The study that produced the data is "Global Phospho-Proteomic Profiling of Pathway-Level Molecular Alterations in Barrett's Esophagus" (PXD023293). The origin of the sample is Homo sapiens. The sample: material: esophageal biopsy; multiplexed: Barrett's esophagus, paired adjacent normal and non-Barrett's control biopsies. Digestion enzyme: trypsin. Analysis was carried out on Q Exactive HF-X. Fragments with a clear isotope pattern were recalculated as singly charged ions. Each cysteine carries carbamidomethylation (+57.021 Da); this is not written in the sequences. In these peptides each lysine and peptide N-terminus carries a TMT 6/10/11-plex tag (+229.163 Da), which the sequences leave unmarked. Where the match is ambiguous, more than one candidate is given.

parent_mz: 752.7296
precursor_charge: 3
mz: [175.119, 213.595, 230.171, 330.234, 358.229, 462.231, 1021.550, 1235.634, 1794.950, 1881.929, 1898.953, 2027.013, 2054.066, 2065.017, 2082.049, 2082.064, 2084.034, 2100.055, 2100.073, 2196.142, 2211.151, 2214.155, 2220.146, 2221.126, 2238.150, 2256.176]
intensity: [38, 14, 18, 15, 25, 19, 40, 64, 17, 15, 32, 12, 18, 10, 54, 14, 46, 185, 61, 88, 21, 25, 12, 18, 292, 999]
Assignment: unknown
Observed mass: 2255.167 Da